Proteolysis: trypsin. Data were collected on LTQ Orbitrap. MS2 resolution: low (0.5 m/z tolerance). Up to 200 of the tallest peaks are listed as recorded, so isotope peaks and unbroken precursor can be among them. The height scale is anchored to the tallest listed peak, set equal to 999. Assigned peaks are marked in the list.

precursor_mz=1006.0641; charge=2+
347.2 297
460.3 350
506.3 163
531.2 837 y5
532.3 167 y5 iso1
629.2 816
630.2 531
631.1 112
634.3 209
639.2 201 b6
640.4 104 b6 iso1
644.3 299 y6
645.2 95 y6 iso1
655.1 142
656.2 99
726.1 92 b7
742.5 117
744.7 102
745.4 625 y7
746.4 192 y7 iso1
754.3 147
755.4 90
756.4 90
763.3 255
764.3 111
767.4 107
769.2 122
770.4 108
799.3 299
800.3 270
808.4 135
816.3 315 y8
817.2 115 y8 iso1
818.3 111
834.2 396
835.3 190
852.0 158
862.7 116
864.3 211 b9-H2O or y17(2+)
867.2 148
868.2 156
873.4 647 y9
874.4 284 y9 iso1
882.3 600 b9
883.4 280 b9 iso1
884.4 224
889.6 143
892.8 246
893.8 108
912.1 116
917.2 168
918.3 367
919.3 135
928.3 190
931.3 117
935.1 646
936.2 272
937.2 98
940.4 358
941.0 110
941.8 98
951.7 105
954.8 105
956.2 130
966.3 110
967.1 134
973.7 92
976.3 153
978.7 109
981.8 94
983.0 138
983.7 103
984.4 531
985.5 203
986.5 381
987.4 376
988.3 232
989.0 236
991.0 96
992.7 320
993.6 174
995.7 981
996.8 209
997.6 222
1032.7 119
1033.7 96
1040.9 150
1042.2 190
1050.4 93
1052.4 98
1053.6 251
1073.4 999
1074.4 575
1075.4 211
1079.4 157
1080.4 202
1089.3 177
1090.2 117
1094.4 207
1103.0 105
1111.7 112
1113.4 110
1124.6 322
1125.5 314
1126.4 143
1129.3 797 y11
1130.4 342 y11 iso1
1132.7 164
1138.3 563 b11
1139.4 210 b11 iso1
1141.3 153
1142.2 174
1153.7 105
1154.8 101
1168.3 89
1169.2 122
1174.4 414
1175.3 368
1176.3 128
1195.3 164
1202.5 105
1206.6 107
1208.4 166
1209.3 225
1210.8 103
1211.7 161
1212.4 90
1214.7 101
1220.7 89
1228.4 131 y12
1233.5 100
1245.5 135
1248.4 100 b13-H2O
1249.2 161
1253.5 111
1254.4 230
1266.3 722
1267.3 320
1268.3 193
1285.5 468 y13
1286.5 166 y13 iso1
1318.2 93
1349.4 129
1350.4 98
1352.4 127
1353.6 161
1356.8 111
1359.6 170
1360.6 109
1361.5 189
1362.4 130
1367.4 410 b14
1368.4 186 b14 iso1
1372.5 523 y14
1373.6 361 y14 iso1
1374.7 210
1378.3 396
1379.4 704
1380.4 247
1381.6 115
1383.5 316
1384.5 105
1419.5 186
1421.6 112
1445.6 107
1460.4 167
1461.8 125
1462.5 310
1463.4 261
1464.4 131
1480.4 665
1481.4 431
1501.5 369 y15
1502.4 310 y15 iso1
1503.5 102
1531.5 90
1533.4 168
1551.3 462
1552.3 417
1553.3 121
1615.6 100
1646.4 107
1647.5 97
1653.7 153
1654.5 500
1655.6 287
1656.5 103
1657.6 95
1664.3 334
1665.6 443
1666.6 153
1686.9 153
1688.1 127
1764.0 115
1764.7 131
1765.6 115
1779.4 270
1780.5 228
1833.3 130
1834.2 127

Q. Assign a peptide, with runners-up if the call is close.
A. ILGLIESGVQQGATLALDGR (secure)

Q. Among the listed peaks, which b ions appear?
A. b6, b7, b9, b11 and b14.

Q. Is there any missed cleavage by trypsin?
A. It has none.